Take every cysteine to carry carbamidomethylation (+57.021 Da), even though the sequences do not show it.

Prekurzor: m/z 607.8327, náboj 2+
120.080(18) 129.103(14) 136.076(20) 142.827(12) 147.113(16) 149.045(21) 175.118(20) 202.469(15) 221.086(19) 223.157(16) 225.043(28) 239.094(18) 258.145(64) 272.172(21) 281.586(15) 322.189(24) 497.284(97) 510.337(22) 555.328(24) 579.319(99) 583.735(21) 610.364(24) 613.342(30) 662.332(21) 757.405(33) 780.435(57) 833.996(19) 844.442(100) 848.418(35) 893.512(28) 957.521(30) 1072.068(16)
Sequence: SGLLSM[Oxidation]LPQPR (0.99)
Modified residues: oxidation on M6; Monoisotopic mass: 1213.6489 Da; Precursor mass error: +1.6 ppm; Organism: Trichoplusia ni; Measured neutral mass: 1213.651 Da; Residues whose order the peaks leave open: S1-L3, P8-Q9
Peak labels:
y1 175.118
y2 272.172
y4 497.284
y5 610.364
y6 757.405
y7 844.442
y8 957.521
b3 258.145
y7-CH4SO 780.435

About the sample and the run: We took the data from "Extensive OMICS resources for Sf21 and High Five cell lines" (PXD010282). The study's record names Spodoptera frugiperda and Trichoplusia ni. Sample details: strain: High Five; material: cells; extract: tryptic peptides, high pH reversed-phase prefractionated; method: MaxQuant Andromeda peak list, HCD FTMS. Enzymatic digestion was performed using trypsin. Fragments with a clear isotope pattern were recalculated as singly charged ions.